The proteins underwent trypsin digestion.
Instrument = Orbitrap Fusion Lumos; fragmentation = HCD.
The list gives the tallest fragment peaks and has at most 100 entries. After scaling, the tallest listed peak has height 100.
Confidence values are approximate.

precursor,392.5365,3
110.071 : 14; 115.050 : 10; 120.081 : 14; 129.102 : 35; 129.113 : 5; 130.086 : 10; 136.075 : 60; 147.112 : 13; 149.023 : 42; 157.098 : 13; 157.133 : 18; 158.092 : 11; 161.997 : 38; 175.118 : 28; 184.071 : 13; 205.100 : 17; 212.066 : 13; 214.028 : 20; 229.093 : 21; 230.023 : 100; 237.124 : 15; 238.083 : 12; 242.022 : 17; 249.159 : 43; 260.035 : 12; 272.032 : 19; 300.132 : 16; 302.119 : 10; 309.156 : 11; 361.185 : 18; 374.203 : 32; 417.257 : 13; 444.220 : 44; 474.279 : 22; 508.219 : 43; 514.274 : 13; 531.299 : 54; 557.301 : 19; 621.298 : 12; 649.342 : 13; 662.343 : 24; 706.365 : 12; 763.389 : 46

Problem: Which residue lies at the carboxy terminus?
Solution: Arginine, R.

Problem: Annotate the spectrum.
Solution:
- 175.118: y1
- 417.257: y2
- 531.299: y3
- 662.343: y4
- 763.389: y5
- 229.093: b2
- 300.132: b3
- 158.092: y1-NH3
- 514.274: y3-NH3
- 212.066: b2-NH3
- 129.113: R immonium

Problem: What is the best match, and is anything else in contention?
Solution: NNAITMNK(gg)R 99%

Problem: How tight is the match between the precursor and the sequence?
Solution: Against the calculated m/z of 392.5365, the error is 0.0 ppm.